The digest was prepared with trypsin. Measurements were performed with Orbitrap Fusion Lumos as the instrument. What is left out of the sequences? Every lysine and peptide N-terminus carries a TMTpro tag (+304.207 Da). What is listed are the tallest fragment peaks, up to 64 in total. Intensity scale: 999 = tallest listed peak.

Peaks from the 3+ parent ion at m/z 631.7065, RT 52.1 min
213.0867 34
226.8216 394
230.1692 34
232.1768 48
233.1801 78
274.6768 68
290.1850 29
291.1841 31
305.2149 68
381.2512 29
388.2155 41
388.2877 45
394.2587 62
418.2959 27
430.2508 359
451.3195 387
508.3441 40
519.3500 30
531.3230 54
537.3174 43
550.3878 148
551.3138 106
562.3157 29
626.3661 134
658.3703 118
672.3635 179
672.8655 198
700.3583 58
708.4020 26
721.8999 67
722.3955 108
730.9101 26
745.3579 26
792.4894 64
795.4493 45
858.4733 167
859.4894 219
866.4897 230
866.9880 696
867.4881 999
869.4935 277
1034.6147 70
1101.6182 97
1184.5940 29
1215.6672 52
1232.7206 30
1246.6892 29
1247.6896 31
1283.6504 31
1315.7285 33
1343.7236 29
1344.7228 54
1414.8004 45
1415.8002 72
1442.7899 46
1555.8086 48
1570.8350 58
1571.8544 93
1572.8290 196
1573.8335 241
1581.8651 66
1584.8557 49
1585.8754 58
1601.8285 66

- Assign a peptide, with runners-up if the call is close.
  SRVPDLENQVK - secure

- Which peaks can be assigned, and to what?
  451.3195: y1, 430.2508: b5++, 859.4894: b5, 672.8655: b9++ 13C, 672.3635: b9++, 550.3878: y2, 722.3955: b10++ 13C, 551.3138: b7++, 1101.6182: b7, 1415.8002: a10 13C, 1034.6147: y6, 274.6768: b2++, 305.2149: intact tag, 721.8999: b10++, 792.4894: y4, 531.3230: b2-NH3, 1215.6672: b8, 1442.7899: b10, 1414.8004: a10, 1315.7285: a9, 1247.6896: y8 13C, 1246.6892: y8, 1343.7236: b9

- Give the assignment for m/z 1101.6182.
  m/z 1101.6182 is due to b7, that is, the first 7 residues (SRVPDLE), charge 1+.

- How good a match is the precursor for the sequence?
  Theoretical m/z = 631.7065, thus error = 0.0 ppm.

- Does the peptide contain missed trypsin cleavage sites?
  1 missed: after R2.

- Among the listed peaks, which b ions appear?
  b2, b5, b7, b8, b9 and b10.